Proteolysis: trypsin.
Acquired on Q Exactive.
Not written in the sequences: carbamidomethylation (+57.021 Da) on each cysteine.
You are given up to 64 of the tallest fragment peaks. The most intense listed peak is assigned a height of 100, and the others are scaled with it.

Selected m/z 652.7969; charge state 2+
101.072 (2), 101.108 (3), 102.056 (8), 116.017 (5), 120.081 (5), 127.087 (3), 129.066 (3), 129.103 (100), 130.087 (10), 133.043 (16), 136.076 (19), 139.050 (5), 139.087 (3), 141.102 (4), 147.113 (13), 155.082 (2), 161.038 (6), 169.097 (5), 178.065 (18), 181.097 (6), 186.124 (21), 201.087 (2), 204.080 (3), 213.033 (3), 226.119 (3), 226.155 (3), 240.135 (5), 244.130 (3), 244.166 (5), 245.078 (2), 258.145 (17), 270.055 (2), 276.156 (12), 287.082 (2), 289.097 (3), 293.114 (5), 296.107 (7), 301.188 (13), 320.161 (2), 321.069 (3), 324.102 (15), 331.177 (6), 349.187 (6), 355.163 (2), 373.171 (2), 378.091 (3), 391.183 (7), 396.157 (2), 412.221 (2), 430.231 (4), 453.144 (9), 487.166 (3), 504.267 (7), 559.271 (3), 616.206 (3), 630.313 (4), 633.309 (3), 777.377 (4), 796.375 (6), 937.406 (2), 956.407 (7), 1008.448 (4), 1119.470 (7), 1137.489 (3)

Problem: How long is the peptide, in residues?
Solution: Its length is 10 residues.

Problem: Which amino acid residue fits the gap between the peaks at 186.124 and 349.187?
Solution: Taking the difference yields 163.063, in agreement with tyrosine (Y), residue mass 163.063.

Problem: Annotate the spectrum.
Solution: [(147.113, "y1"), (276.156, "y2"), (391.183, "y3"), (504.267, "y4"), (633.309, "y5"), (796.375, "y6"), (956.407, "y7"), (1119.470, "y8"), (186.124, "b2"), (349.187, "b3"), (129.103, "y1-H2O"), (130.087, "y1-NH3"), (258.145, "y2-H2O"), (373.171, "y3-H2O"), (169.097, "b2-NH3"), (331.177, "b3-H2O"), (453.144, "internal-CYE"), (487.166, "internal-YCY"), (616.206, "internal-YCYE"), (101.108, "imm(K)"), (102.056, "imm(E)"), (133.043, "imm(C(cam))"), (136.076, "imm(Y)")]

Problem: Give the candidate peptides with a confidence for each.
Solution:
  GKYCYELDEK, near certain
Probably co-isolated: CCGAEDKEACFAEEGPK/3 at m/z 653.26, with y2 244.166, y3 301.188, b2 321.069, b3 378.091, y4 430.231, y5 559.271, y6 630.313, y7 777.377, y8 937.406, y9 1008.448, y10 1137.489